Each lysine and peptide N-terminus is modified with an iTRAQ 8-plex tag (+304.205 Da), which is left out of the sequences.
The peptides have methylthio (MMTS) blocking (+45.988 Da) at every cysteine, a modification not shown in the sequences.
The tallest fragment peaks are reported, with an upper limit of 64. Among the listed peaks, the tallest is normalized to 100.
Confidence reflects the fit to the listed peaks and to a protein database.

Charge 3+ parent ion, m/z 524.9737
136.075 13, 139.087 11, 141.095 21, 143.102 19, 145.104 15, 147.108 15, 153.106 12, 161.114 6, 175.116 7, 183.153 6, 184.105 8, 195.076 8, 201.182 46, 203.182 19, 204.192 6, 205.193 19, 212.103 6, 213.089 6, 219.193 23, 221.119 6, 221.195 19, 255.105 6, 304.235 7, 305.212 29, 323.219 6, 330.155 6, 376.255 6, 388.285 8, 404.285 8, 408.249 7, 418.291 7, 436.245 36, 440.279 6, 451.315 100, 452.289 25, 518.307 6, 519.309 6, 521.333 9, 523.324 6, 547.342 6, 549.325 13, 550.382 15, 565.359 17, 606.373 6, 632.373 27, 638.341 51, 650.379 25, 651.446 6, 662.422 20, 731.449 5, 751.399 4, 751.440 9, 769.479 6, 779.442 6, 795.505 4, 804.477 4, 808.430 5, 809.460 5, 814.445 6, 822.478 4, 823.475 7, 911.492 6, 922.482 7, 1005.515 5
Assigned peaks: y1 451.315 | y2 550.382 | y3 651.446 | b1 452.289 | b2 523.324 | b3 638.341 | b4 751.440 | b6 922.482 | y5-H2O 804.477 | b7-H2O 1005.515 | prec-NH3^3+ 519.309 | cleaved tag 305.212
Peptide matches:
1. FADIGNTVK 98%
Formula: C57[13C]14H117N17[15N]2O20
Monoisotopic mass: 1571.9133 Da
Precursor error: -8.9 ppm
Backbone bonds with an ion: 7 of 8
From protein: Uridine 5'-monophosphate synthase (UMPS, P11172)
Protein positions: 315-323
Organism: Homo sapiens
Residues whose order the peaks leave open: G5-N6

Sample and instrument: Sample source (organism): Homo sapiens. Cell lysate proteins digested and fractionated (apparently cation exchange, CEX fractions); 85 min LC gradient on a TripleTOF 5600. Conditions of this sample: strain: Calu-3; material: cells. The proteins underwent trypsin digestion. Mass spectrometer used: TripleTOF 5600.